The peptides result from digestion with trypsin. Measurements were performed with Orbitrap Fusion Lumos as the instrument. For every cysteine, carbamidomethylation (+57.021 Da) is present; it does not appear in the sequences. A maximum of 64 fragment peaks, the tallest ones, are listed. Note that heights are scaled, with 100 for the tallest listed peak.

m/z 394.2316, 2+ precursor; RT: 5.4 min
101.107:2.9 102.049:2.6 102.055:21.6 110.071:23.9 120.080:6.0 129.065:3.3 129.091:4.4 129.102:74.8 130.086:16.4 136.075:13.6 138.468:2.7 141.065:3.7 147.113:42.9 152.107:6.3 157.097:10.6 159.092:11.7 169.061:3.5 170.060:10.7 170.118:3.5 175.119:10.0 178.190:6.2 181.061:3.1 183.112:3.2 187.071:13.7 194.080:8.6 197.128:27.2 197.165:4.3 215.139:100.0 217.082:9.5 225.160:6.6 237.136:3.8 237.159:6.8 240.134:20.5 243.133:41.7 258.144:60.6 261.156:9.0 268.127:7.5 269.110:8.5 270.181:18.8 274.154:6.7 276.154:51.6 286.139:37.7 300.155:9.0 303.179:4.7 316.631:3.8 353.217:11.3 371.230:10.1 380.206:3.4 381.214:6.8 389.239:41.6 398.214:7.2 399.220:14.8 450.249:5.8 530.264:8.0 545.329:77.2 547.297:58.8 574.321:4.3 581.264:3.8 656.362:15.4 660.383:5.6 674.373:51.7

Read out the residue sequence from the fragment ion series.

The precursor ion at m/z 394.2316 carries charge 2+, so its neutral mass is 786.449 Da.

The y-ion series, read from the C-terminus, with a start of 19.018 (water plus a proton):
y1 147.113: +128.095 = K
y2 276.154: +129.041 = E
y3 389.239: +113.085 = L/I
y? 545.329: +156.090 = a mass that would fit R, or G + V
y? 674.373: +129.044 = E
From the last y ion up to MH+: 113.08 = L/I

From a start of one proton (1.007), the b ions read from the N-terminal end:
b2 243.133: +242.126 = a mass that would fit E + L/I, or K + N
b3 300.155: +57.022 = G
b4 399.220: +99.065 = V
Remaining mass between the last b ion and MH+ - H2O: 370.23 = an unassigned stretch

The spectrum matches LEGVIEK, whose calculated mass is 786.449 Da. The ladders do not distinguish L from I.

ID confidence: 99%
Peak annotations:
- 215.139: a2
- 545.329: y5
- 129.102: y1-H2O
- 258.144: y2-H2O
- 674.373: y6
- 276.154: y2
- 147.113: y1
- 243.133: b2
- 389.239: y3
- 286.139: int(EGV)
- 102.055: immonium E
- 270.181: int(GVI)
- 130.086: y1-NH3
- 656.362: y6-H2O
- 399.220: b4
- 187.071: int(EG)
- 157.097: int(GV)
- 371.230: y3-H2O
- 300.155: b3
- 268.127: int(EGV-H2O)
- 381.214: b4-H2O
- 169.061: int(EG-H2O)
- 101.107: immonium K